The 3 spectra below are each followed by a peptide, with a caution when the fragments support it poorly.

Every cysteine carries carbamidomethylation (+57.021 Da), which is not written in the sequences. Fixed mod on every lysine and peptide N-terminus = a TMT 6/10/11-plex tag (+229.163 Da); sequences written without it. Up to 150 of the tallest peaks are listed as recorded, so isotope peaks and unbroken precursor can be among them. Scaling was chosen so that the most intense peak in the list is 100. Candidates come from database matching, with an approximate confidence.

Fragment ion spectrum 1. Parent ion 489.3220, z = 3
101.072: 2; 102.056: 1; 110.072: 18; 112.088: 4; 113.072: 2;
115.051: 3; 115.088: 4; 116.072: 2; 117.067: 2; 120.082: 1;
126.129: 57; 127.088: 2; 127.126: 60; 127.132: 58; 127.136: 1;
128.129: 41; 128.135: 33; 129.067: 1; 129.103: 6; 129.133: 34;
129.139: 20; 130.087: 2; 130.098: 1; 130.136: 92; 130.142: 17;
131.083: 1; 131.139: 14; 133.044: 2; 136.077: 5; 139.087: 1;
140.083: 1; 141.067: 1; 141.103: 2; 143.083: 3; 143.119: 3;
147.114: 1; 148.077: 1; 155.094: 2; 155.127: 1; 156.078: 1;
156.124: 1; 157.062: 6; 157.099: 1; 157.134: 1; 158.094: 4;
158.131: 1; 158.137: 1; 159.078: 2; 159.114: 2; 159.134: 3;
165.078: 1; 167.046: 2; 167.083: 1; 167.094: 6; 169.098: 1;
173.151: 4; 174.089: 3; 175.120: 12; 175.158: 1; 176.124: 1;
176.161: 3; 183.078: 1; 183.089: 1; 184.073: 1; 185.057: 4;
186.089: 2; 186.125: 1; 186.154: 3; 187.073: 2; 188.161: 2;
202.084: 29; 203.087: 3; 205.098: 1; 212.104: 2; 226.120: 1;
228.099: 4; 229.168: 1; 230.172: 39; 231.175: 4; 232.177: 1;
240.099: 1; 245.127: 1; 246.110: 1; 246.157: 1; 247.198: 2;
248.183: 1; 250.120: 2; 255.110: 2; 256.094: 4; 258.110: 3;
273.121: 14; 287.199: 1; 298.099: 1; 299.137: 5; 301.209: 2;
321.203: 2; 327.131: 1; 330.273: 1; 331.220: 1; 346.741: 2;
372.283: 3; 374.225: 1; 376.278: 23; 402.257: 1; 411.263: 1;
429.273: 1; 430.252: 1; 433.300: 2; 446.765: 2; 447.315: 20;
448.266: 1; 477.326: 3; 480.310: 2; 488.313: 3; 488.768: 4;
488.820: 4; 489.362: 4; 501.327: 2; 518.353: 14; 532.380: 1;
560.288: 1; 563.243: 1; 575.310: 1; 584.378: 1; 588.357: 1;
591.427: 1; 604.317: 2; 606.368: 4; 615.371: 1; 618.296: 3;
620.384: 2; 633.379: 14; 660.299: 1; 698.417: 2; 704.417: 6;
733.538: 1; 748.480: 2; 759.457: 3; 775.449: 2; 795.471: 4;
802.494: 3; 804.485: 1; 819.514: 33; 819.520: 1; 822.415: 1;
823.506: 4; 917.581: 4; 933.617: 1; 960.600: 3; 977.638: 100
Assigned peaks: no ion series assigned
Putative peptide: no reliable match
Neutral mass: 1464.944 Da

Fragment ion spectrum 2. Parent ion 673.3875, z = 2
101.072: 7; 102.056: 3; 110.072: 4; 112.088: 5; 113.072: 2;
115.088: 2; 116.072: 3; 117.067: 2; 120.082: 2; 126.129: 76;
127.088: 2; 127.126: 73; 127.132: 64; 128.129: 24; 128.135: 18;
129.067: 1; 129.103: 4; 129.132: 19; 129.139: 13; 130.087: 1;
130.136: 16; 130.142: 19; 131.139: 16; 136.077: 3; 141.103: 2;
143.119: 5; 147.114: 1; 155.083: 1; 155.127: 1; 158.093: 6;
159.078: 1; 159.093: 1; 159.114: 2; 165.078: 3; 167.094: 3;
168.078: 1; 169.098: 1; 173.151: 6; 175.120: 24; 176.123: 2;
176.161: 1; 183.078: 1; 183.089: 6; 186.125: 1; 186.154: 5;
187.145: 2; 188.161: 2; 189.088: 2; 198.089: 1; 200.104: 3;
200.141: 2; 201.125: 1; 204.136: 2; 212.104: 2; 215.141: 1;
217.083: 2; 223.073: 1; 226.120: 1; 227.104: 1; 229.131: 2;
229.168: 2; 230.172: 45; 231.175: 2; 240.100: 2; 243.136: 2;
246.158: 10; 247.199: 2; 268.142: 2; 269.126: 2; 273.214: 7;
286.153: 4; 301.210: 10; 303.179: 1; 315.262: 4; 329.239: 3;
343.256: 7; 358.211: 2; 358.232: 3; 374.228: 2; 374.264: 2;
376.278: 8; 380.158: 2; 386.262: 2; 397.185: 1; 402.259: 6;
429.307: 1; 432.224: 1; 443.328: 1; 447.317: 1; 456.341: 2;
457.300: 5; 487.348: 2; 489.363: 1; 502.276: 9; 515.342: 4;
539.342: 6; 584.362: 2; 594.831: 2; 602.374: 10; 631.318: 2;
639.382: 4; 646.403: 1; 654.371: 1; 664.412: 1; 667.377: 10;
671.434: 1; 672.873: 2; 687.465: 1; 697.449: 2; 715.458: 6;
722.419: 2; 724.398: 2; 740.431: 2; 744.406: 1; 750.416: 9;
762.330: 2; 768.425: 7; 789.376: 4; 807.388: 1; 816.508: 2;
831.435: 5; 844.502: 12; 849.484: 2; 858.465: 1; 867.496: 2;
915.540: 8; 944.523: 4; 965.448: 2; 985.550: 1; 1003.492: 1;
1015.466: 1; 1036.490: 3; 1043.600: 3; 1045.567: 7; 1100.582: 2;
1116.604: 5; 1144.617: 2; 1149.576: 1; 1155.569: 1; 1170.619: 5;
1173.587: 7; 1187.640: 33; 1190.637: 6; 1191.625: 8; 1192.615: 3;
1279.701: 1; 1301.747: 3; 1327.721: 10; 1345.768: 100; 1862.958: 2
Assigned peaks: y1 +R 175.120 | y2 +A 246.158 | y5 +TVR 602.374 | y10 1045.567 | b1 +A 301.210 | b2 +T 402.259 | b6 744.406 | b8 +TV 944.523 | y1-NH3 158.093 | y2-NH3 229.131 | y5-H2O 584.362 | a1 273.214 | a2 374.264 | Imm-E 102.056 | Imm-R-NH3 112.088 | tag ion 230.172 | tag reporter 126.129 | tag reporter 127.126 | tag reporter 127.132 | tag reporter 128.129 | tag reporter 128.135 | tag reporter 129.132 | tag reporter 129.139 | tag reporter 130.136 | tag reporter 130.142 | tag reporter 131.139 | y1 M+1 176.123 | tag ion M+1 231.175
Putative peptide: ATEAAATVRAR
Certainty: 0.35
Runners-up: CRRILDGAR (0.05); something unlisted (0.60)
More than one peptide fits the precursor and some of the fragments.
Neutral mass: 1344.760 Da

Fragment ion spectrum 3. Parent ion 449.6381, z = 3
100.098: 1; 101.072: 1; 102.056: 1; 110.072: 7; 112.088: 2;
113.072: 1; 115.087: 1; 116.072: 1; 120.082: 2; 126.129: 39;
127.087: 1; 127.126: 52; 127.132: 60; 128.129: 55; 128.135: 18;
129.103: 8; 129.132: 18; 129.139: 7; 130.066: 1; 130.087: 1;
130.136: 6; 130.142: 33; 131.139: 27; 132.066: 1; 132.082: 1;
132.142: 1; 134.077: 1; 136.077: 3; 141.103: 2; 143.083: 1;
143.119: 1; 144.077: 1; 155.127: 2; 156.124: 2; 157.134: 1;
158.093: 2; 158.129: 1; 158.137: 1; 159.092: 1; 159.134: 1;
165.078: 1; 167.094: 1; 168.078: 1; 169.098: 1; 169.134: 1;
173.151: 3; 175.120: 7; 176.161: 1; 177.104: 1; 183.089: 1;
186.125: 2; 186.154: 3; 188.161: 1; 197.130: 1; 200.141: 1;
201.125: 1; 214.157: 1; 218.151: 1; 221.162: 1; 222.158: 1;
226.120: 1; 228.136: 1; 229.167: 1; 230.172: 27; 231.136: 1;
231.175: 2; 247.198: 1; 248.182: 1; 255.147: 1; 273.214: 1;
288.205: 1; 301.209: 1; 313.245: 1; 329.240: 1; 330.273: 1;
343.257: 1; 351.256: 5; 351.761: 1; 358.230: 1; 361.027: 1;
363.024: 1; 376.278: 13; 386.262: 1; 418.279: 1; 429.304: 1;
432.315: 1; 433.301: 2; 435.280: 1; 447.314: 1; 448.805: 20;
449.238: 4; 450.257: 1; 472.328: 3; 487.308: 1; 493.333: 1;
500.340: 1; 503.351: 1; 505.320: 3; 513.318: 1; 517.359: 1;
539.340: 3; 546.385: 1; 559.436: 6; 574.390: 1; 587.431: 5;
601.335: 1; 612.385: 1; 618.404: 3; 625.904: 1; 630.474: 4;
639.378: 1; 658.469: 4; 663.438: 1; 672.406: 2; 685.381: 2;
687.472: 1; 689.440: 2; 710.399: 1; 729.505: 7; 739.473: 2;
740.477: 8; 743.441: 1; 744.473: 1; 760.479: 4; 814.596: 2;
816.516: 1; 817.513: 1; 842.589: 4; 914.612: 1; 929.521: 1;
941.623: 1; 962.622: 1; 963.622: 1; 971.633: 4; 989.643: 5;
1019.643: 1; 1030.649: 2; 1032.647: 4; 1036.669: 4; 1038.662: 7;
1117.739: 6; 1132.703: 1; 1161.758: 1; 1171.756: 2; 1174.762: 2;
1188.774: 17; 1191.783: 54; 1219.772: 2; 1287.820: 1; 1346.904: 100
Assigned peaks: no ion series assigned
Putative peptide: not identified
Neutral mass: 1345.892 Da

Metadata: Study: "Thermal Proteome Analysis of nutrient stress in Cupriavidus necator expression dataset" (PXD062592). The sample was taken from Cupriavidus necator H16. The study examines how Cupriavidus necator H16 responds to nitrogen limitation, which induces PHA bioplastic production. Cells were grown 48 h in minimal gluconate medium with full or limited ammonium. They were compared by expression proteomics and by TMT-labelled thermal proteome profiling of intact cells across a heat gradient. Protease used: trypsin. The mass spectrometer used for acquisition was Q Exactive. Fragment peaks have been charge-reduced to 1+ wherever their charge could be determined.